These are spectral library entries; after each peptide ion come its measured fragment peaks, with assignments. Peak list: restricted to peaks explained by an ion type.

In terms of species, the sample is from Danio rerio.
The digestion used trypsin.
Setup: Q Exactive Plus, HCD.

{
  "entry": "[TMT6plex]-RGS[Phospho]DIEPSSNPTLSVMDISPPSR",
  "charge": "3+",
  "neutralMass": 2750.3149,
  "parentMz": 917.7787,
  "masses": [1088.5377, 902.4374, 656.3712, 484.2256, 456.2554, 230.1699, 967.4406, 543.2865, 766.8494, 1399.7240, 676.8015, 771.3973, 1001.5064, 1201.6222, 869.4674, 175.1186, 386.1663, 627.8161, 363.1619, 435.2362, 185.0917, 181.0968, 667.7992, 1302.6698, 1254.6299, 439.2299, 866.9072, 199.1076, 725.3181, 1352.5934, 838.4008, 167.0815, 314.1744, 102.0551, 419.7039, 726.8680],
  "heights": [100, 80, 70, 61, 57, 51, 51, 45, 45, 44, 39, 39, 36, 35, 31, 29, 25, 25, 24, 21, 21, 21, 20, 20, 20, 20, 18, 18, 16, 16, 16, 15, 15, 15, 14, 13],
  "annotation": ["y10", "y8", "y6", "b6(2+)", "y4", "tag ion", "b6", "y5", "b12-H2O(2+)", "y13", "b10(2+)", "y7", "y9", "y11", "b6-H3PO4", "y1", "int. PSSN", "b10-H3PO4(2+)", "b4(2+)", "b6-H3PO4(2+)", "int. PS", "int. PT-H2O", "b10-H2O(2+)", "y12", "b10-H3PO4", "y4-NH3", "b14-H2O(2+)", "int. PT", "b4", "b10", "b5", "int. PS-H2O", "b4-H3PO4(2+)", "immonium E", "b5(2+)", "b12-H3PO4(2+)"]
}
Confidence: 99%

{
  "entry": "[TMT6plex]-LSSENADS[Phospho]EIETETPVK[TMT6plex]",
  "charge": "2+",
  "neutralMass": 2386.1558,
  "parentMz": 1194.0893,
  "masses": [1145.0897, 572.3933, 376.2733, 230.1689, 946.4618, 673.4399, 343.2521, 1185.0736, 646.3572, 760.3987, 903.5306, 430.2838, 1032.5721, 831.4359, 1015.4815, 315.2574, 1343.7206, 802.4814, 1717.7836, 517.3149, 1386.6511, 1274.7002, 1441.6986, 1458.7427, 1616.7350, 1913.9163, 618.3625, 1643.8226, 1257.5986, 475.3405, 1014.5620, 1355.5878, 1797.7509],
  "heights": [100, 34, 24, 20, 14, 13, 10, 7, 7, 7, 7, 5, 5, 4, 4, 4, 3, 3, 3, 3, 3, 3, 2, 2, 2, 2, 2, 2, 1, 1, 1, 1, 1],
  "annotation": ["precursor-H3PO4(2+)", "y3", "y1", "tag ion", "b7", "y4", "b1", "precursor-H2O(2+)", "b4", "b5", "y6", "b2", "y7", "b6", "b8-H3PO4", "a1", "y10-H3PO4", "y5", "b14-H3PO4", "b3", "b11-H3PO4", "y9", "y10", "y11-H3PO4", "b13-H3PO4", "b16-H3PO4", "a4", "y13-H3PO4", "b10-H3PO4", "y2", "y7-H2O", "b10", "b14-H2O"]
}
Confidence: 99%

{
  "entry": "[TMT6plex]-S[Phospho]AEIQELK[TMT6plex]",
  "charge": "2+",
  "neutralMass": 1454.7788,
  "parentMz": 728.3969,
  "masses": [679.4055, 230.1694, 376.2741, 489.3576, 746.4575, 397.1672, 719.3890, 1059.6208, 859.5389, 618.3994, 499.2687, 597.2454, 370.2273, 869.4536, 988.5845, 710.3287, 612.3516, 982.5367, 740.4107, 101.0713, 838.3885, 682.3392],
  "heights": [100, 27, 19, 9, 8, 8, 6, 6, 6, 5, 5, 4, 4, 4, 3, 3, 3, 2, 2, 2, 1, 1],
  "annotation": ["precursor-H3PO4(2+)", "tag ion", "y1", "y2", "y4", "b1", "precursor-H2O(2+)", "y7", "y5", "y3", "b3-H3PO4", "b3", "b2-H3PO4", "b6-H3PO4", "y6", "b4", "b4-H3PO4", "b7-H3PO4", "b5-H3PO4", "immonium Q", "b5", "a4"]
}
Confidence: 99%